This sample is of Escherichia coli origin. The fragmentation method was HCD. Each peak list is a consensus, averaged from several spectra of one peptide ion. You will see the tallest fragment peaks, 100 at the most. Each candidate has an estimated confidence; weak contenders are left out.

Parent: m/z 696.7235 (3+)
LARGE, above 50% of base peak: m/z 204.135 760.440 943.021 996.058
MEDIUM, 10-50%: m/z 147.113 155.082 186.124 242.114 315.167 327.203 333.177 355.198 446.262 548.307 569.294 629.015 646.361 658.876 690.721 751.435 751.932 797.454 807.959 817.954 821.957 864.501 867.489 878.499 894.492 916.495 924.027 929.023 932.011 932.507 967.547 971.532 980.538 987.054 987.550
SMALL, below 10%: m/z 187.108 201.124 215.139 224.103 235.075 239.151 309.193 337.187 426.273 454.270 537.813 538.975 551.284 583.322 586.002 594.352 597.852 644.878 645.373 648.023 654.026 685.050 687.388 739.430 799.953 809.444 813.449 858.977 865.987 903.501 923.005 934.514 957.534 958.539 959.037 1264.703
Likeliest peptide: PGSLVDVRPVRDTLHLEGK
Confidence: 99%
Mods: none
Molecular formula: C91H154N28O28
Protein: Small ribosomal subunit protein bS1 (rpsA, P0AG67)
Protein positions: 132-150
Assignments: 147.113: y(1); 155.082: b(2); 186.124: y(2)-H2O; 187.108: y(2)-NH3; 201.124: SL internal; 204.135: y(2); 215.139: TL internal; 224.103: b(3)-H2O; 242.114: b(3); 315.167: y(3)-H2O; 327.203: a(4); 333.177: y(3); 337.187: b(4)-H2O; 355.198: b(4); 426.273: a(5); 446.262: y(4); 454.270: b(5); 551.284: b(6)-H2O; 569.294: b(6); 583.322: y(5); 645.373: y(17)+++; 646.361: b(12)++; 690.721: prec-H2O+++; 751.435: y(13)-H2O++; 751.932: y(13)-NH3++; 760.440: y(13)++; 797.454: y(7); 809.444: y(14)-NH3++; 813.449: b(15)-NH3++; 817.954: y(14)++; 821.957: b(15)++; 858.977: y(15)-NH3++; 867.489: y(15)++; 878.499: b(16)++; 903.501: b(9)-H2O; 924.027: y(16)++; 934.514: b(17)-NH3++; 943.021: b(17)++; 958.539: y(17)-H2O++; 959.037: y(17)-NH3++; 967.547: y(17)++; 971.532: b(18)++; 987.054: y(18)-H2O++; 987.550: y(18)-NH3++; 996.058: y(18)++; 1264.703: y(11)